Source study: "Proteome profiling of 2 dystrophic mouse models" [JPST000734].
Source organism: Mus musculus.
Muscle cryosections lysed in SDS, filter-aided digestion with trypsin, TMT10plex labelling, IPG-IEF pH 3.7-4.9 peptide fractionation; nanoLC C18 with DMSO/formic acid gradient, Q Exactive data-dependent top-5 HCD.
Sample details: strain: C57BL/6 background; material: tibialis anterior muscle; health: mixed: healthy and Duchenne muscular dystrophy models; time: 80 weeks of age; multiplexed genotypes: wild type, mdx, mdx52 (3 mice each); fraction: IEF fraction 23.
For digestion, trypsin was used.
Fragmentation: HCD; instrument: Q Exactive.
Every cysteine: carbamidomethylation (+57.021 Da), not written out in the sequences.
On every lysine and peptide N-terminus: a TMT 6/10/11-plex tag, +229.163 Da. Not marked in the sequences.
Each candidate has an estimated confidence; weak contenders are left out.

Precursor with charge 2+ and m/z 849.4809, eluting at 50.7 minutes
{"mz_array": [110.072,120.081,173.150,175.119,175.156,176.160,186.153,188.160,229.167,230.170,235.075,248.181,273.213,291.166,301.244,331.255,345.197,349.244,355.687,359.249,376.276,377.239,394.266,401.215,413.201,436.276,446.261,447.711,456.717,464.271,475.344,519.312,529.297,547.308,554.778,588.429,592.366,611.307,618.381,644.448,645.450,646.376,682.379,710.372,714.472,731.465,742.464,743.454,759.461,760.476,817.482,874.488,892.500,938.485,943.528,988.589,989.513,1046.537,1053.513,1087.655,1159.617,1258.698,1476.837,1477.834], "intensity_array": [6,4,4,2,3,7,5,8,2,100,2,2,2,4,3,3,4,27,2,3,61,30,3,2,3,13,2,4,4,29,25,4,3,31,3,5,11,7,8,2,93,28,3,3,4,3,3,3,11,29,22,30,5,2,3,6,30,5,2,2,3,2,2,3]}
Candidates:
1. FSM(ox)VIDN(deam)GIVK | 99%
Modified residues: oxidation on M3 and deamidation on N7 | Elemental formula: C71[13C]8H130N14[15N]2O22S | Explained intensity: 83% | Backbone bonds with an ion: 9 of 10 | Protein: Peroxiredoxin-5, mitochondrial (Prdx5, P99029) | Protein positions: 177-187 | Precursor neutral mass: 1696.947 Da | Order not fixed by the main ion series: I5-D6
Ions assigned: y1 +K (376.276); y2 +V (475.344); y3 +I (588.429); y4 +G (645.450); y5 +N(deam) (760.476); y7 +ID (988.589); y8 +V (1087.655); b1 +F (377.239); b2 +S (464.271); b3 +M(ox) (611.307); b4 +V (710.372); b6 +ID (938.485); b7 +N(deam) (1053.513); y1-NH3 (359.249); y5-NH3 (743.454); b2-H2O (446.261); b3-CH4SO (547.308); b4-CH4SO (646.376); b5-CH4SO (759.461); b6-CH4SO (874.488); b7-CH4SO (989.513); b8-CH4SO (1046.537); b9-CH4SO (1159.617); a1 (349.244); a2 (436.276); a4 (682.379); prec-CH4SO++ (817.482); int. SM(ox) (235.075); imm F (120.081); intact tag (230.170)